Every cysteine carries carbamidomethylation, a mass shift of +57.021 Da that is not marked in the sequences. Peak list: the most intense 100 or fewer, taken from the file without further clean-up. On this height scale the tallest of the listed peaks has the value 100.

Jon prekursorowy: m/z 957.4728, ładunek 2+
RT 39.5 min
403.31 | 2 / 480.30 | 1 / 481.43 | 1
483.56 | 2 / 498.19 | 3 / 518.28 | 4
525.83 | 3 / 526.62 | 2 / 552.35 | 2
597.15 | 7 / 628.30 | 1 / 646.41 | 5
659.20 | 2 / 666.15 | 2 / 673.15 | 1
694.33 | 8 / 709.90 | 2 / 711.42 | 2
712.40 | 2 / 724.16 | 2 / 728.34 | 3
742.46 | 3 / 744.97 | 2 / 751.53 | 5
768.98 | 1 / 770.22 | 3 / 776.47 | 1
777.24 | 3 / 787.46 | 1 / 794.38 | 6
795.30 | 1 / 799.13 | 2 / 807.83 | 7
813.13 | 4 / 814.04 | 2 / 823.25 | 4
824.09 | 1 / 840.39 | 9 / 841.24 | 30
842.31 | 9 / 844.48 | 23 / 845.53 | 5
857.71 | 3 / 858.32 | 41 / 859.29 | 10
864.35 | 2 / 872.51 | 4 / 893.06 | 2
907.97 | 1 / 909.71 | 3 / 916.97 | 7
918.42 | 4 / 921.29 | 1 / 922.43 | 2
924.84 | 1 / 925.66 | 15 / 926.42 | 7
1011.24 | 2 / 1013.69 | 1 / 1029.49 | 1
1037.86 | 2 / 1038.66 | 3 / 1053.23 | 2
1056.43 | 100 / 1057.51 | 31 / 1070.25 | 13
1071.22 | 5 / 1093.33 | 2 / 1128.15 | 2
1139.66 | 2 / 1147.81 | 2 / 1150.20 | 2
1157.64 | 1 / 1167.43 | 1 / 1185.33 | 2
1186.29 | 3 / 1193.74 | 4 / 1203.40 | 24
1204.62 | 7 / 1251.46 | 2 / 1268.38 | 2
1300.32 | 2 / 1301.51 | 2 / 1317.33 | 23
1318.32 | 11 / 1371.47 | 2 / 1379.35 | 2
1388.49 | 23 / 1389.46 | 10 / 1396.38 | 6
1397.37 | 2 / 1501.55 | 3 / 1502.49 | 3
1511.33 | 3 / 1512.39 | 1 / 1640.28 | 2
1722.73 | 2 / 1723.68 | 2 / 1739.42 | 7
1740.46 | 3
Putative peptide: VAELLANM[Oxidation]PDPTQDEVR, probability 99%
Formula: C80H132N22O30S | Theoretical neutral mass: 1912.9200 Da | Error: +5.7 ppm | Intensity explained: 71% | Backbone bonds with an ion: 10 of 16 | Protein match: Ryanodine receptor 2 (Ryr2, E9Q401) | Location: 4326-4342 | Precursor neutral mass: 1912.931 Da | Order not fixed by the main ion series: V1-A2, P9-D10, P11-T12, D14-R17
Labelled peaks: y9 = 1056.43 | b8 = 858.32 | y9 isotope = 1057.51 | b8-NH3 = 841.24 | y10 = 1203.40 | y12 = 1388.49 | y11 = 1317.33 | y7 = 844.48 | b10 = 1070.25 | y11 isotope = 1318.32 | y12 isotope = 1389.46 | b8 isotope = 859.29 | b8-NH3 isotope = 842.31 | b8-H2O = 840.39 | b7-NH3 = 694.33 | y14++ = 807.83 | b6 = 597.15 | b13 = 1396.38 | y5 = 646.41 | y7 isotope = 845.53 | b10 isotope = 1071.22 | y15++ = 872.51 | y4 = 518.28 | y13 = 1501.55 | a5 = 498.19 | y10-NH3 = 1186.29 | y13 isotope = 1502.49 | b10-NH3 = 1053.23 | y12-NH3 = 1371.47 | b7 = 711.42 | b13 isotope = 1397.37

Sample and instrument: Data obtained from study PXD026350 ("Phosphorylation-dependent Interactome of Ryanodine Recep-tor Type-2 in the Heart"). The sample was prepared from Mus musculus. Peptides were generated by digestion with trypsin. Acquisition: CID on LTQ Orbitrap Discovery. Fragments were measured at unit resolution, so match them within 0.5 m/z.